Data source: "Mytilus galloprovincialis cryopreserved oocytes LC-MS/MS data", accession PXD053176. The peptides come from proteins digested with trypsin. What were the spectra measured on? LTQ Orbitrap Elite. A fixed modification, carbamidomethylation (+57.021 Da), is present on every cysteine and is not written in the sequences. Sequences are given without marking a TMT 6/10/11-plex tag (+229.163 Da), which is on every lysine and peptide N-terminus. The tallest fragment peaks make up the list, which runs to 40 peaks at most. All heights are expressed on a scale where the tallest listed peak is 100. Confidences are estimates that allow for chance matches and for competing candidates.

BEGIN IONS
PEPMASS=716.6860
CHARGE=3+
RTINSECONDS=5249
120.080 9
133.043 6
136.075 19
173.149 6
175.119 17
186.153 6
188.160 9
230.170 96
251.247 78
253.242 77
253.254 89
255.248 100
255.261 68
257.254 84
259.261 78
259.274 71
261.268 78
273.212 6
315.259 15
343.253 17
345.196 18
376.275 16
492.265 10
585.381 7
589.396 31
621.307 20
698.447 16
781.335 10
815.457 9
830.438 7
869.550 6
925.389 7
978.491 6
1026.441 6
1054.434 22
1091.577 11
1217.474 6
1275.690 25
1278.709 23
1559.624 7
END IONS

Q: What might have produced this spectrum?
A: DFECSGEYVQDGKR (confidence 0.99)

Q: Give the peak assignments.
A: 120.080 = F immonium, 133.043 = C(cam) immonium, 136.075 = Y immonium, 175.119 = y1, 230.170 = whole tag, 345.196 = b1, 492.265 = b2, 589.396 = y3, 621.307 = b3, 781.335 = b4, 815.457 = y5-NH3, 925.389 = b6, 1026.441 = a7, 1054.434 = b7

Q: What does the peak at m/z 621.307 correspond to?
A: The signal at m/z 621.307 is annotated b3: the first 3 residues (DFE), charge 1+.

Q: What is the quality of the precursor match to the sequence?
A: The deviation from the calculated m/z of 716.6859 is +0.1 ppm.